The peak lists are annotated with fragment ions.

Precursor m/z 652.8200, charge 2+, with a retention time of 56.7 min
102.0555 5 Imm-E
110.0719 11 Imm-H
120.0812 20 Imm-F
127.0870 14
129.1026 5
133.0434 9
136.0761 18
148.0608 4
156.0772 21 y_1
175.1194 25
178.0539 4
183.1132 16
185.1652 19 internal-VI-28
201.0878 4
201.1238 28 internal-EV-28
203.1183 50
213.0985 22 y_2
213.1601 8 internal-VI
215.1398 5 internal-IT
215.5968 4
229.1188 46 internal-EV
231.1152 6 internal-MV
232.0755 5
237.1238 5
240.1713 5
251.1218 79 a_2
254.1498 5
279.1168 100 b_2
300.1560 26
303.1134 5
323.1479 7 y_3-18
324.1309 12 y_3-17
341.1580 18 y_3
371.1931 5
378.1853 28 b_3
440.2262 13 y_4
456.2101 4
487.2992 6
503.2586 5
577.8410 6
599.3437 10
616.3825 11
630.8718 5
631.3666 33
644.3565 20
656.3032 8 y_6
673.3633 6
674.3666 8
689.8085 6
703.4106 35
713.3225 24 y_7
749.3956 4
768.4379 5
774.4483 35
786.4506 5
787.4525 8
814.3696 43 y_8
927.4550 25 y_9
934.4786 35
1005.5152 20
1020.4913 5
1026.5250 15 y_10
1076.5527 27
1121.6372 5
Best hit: FMVITGSEVQGH
Conf.: 99%
Monoisotopic mass: 1303.6231 Da | Error: +1.8 ppm | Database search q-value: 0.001 | Peptide ends: one end was not made by the enzyme | Order not fixed by the main ion series: F1-M2, S7-E8

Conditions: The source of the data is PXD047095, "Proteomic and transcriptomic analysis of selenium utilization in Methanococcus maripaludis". The sample comes from Methanococcus maripaludis. Sample details: strain: JJ (DSM 2067); genome: CP026606; material: cells; medium: McSe medium. Digest: trypsin. Which instrument and fragmentation? Q Exactive and HCD.